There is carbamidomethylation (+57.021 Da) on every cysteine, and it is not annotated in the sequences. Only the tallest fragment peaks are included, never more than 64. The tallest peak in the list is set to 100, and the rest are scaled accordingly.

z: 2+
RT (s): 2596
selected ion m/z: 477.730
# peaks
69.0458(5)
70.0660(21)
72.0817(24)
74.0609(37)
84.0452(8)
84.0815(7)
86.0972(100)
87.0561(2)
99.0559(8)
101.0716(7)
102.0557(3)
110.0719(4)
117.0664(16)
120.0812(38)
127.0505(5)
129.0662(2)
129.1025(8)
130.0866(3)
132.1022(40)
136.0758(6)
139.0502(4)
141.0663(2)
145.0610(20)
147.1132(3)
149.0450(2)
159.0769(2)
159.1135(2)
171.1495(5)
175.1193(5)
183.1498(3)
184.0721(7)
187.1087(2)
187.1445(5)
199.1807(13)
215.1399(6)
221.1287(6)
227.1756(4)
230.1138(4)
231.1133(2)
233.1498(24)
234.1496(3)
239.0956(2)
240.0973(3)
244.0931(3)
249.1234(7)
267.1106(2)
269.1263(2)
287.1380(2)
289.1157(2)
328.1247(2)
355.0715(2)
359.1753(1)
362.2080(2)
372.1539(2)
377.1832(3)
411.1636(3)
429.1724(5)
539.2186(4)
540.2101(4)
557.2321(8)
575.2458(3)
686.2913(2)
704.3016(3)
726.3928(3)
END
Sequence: GSGSGTQFTL
Match probability: 99%
Not ruled out: nothing close
Share of listed intensity explained: 67%
Backbone bonds with an ion: 5 of 9
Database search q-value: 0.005
Termini: one end was not made by the enzyme
Order taken from the database: G1-S2, G3-S4, G5-Q7
Identified fragments: 74.06 -> immonium T, 84.05 -> immonium Q-NH3, 86.10 -> immonium L/I, 101.07 -> immonium Q, 117.07 -> a2, 120.08 -> immonium F, 127.05 -> b2-H2O, 132.10 -> y1, 141.07 -> internal-GT-H2O, 145.06 -> b2, 159.08 -> internal-GT, 184.07 -> b3-H2O, 215.14 -> y2-H2O, 221.13 -> internal-FT-CO, 230.11 -> internal-TQ, 231.11 -> internal-FT-H2O, 233.15 -> y2, 249.12 -> internal-FT, 269.13 -> internal-GTQ-H2O, 287.14 -> internal-GTQ, 289.12 -> b4, 328.12 -> b5-H2O, 359.18 -> internal-TQF-H2O, 362.21 -> y3-H2O, 377.18 -> internal-TQF, 429.17 -> b6-H2O, 557.23 -> b7-H2O, 575.25 -> b7, 704.30 -> b8-H2O

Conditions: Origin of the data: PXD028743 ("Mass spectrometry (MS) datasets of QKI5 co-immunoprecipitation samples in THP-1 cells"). Source species: Homo sapiens. Experimental condition: strain: THP-1; material: nuclear lysate; treatment: anti-QKI5 immunoprecipitation. Protein digestion was performed with trypsin. MS2 spectra: HCD, acquired on Q Exactive.